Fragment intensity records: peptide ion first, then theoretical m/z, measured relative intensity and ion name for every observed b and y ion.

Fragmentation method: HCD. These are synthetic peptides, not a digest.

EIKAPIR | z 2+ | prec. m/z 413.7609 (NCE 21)
175.119 12 y1+
243.134 18 b2+
292.698 79 y5++
349.240 64 y6++
385.256 100 y3+
442.266 9 b4+
456.293 100 y4+
584.388 85 y5+

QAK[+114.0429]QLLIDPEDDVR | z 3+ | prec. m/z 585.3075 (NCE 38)
175.119 11 y1+
200.103 2 b2+
274.187 64 y2+
342.195 3 b5++
365.672 15 y6++
389.214 12 y3+
442.241 6 b3+
504.241 12 y4+
570.299 1 b4+
633.284 17 y5+
683.383 4 b5+
730.337 100 y6+
796.468 4 b6+
845.364 14 y7+
958.448 9 y8+
1071.532 2 y9+

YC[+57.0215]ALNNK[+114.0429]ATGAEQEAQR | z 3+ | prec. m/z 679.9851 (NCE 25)
175.119 13 y1+
303.178 8 y2+
316.162 4 y5++
324.101 63 b2+
374.215 22 y3+
380.683 3 y6++
395.138 39 b3+
416.201 3 y7++
489.727 7 b7++
495.236 21 y9++
503.257 28 y4+
508.222 18 b4+
525.245 9 b8++
530.755 3 y10++
575.769 4 b9++
604.280 2 b10++
622.265 9 b5+
631.316 46 y5+
639.798 4 b11++
651.823 15 y11++
704.320 5 b12++
708.845 18 y12++
736.308 7 b6+
760.358 46 y6+
765.866 37 y13++
768.349 5 b13++
822.408 35 y14++
831.396 22 y7+
832.870 3 b14++
857.927 100 y15++
868.389 3 b15++
888.417 81 y8+
937.942 21 y16++
978.446 6 b7+
989.465 71 y9+
1049.483 11 b8+
1060.502 40 y10+
1302.640 4 y11+

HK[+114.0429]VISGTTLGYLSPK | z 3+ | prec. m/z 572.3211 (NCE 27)
147.113 4 y1+
244.166 21 y2+
296.682 1 b4++
331.198 15 y3+
340.198 3 b5++
368.709 2 b6++
380.204 4 b2+
389.229 6 y7++
419.233 4 b7++
439.753 2 y8++
444.282 7 y4+
469.756 7 b8++
479.272 5 b3+
526.298 2 b9++
554.809 3 b10++
592.357 10 b4+
607.345 14 y5+
636.341 1 b11++
664.366 100 y6+
679.389 6 b5+
736.410 7 b6+
777.451 30 y7+
789.448 5 y14++
837.458 8 b7+
878.498 16 y8+
938.505 10 b8+
979.546 2 y9+
1036.567 3 y10+
1108.611 2 b10+
1123.599 2 y11+

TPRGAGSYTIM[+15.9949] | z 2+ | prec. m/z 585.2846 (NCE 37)
166.053 100 y1+
279.137 24 y2+
355.209 3 b3+
395.696 1 b8++
446.220 3 b9++
483.267 2 b5+
540.289 3 b6+
627.321 15 b7+
790.384 17 b8+
891.432 27 b9+
1004.516 5 b10+